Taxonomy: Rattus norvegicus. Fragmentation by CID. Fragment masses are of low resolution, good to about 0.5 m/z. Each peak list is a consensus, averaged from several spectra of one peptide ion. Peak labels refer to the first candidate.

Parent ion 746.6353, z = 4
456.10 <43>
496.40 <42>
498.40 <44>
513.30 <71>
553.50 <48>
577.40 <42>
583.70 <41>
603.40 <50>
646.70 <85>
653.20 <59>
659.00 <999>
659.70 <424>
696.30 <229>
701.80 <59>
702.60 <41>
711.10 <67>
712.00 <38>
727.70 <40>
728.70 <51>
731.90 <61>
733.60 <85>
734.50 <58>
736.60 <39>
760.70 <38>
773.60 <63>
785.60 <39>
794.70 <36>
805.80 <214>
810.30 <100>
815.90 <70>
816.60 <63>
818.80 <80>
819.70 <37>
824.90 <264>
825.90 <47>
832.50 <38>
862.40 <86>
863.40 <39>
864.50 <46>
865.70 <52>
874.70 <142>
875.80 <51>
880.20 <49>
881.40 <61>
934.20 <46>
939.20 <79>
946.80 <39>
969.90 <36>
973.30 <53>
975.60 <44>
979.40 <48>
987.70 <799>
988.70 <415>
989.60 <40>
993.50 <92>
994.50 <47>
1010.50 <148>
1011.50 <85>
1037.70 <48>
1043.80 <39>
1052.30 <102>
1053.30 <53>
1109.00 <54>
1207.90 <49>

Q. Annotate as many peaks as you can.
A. 603.40 = y5, 646.70 = y11^2, 810.30 = y14^2 +VVE, 874.70 = y15^2 +E, 939.20 = y16^2 +E, 987.70 = y17^2 +P, 659.00 = y17^3, 1052.30 = y18^2 +E, 805.80 = y21^3 +PTL, 862.40 = y23^3 +LG, 513.30 = b5, 881.40 = b9, 1010.50 = b10 +E, 1037.70 = b19^2, 864.50 = b9-NH3, 993.50 = b10-NH3, 994.50 = b10-NH3 isotope, 1011.50 = b10 isotope

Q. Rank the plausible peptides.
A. PSTNLGPTLEPEEVVEHLMHGILTNQK
Confidence in the match: 99%

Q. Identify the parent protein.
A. Estradiol 17-beta-dehydrogenase 11 (Hsd17b11, Q6AYS8), residues 229 to 255.

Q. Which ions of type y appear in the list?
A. y5, y11, y14, y15, y16, y17, y18, y21 and y23.

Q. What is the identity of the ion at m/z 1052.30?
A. You are looking at y18^2 at m/z 1052.30, which corresponds to the last 18 residues (EPEEVVEHLMHGILTNQK), charge 2+.

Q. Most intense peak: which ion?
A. The ion y17^3 accounts for m/z 659.00: the last 17 residues (PEEVVEHLMHGILTNQK), charge 3+.